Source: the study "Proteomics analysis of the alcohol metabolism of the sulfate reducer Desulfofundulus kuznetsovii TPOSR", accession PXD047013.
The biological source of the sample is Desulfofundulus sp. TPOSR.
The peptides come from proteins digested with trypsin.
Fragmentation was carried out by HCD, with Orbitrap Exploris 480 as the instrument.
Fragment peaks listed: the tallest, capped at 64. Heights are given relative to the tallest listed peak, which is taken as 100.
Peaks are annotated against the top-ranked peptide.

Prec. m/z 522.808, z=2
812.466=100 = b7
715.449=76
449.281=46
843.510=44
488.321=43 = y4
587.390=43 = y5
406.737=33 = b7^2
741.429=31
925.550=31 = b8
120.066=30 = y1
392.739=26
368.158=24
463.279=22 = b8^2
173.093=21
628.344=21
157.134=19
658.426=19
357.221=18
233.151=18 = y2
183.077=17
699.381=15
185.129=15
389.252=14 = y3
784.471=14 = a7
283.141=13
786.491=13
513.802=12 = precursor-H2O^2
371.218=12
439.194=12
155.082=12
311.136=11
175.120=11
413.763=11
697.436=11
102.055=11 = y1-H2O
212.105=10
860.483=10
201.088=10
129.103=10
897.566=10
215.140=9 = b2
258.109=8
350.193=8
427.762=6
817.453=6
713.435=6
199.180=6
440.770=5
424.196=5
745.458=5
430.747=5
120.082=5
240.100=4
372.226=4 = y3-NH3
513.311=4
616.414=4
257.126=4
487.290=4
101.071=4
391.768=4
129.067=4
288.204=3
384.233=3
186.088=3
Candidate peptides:
1) TLNEVVRLT (0.99)
Mods: none; Calculated monoisotopic mass: 1043.5975 Da; Matched intensity: 37%; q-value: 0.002